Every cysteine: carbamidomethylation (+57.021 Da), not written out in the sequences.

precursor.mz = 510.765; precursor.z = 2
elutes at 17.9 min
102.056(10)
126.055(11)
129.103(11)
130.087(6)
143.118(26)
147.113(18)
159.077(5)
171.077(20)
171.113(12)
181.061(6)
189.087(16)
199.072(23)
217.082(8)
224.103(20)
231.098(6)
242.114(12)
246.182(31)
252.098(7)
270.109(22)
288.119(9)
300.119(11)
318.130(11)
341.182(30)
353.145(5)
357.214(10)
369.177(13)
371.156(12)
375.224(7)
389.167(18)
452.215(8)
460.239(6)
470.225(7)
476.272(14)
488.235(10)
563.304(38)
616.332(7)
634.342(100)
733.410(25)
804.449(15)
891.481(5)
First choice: ESAVASTEVK 0.99
Chemical formula: C42H73N11O18 | Calculated monoisotopic mass: 1019.5135 Da | Matched intensity: 76% | Cleavages seen: 9 of 9 | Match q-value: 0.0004 | Organism: Homo sapiens
Fragment assignments: 147.113 -> y1+, 246.182 -> y2+, 375.224 -> y3+, 476.272 -> y4+, 563.304 -> y5+, 634.342 -> y6+, 733.410 -> y7+, 804.449 -> y8+, 891.481 -> y9+, 217.082 -> b2+, 288.119 -> b3+, 129.103 -> y1-H2O+, 130.087 -> y1-NH3+, 357.214 -> y3-H2O+, 616.332 -> y6-H2O+, 199.072 -> b2-H2O+, 270.109 -> b3-H2O+, 369.177 -> b4-H2O+, 102.056 -> a1+, 189.087 -> a2+, 143.118 -> int. AV-CO, 159.077 -> int. SA, 171.113 -> int. AV, 231.098 -> int. TE, 300.119 -> int. STE-H2O, 318.130 -> int. STE, 389.167 -> int. ASTE

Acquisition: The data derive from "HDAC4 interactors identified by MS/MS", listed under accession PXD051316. Derived from Homo sapiens. Sample details: strain: SK-LMS-1; material: cell lysate; genotype: HDAC4-GFP expression; treatment: HDAC4-GFP pull-down (GFP-Trap beads); extract: immunoprecipitate, in-gel trypsin digest; method: nano LC-MS/MS, Top20 data-dependent acquisition. Enzymatic digestion was performed using trypsin. Tandem mass spectra were obtained by HCD.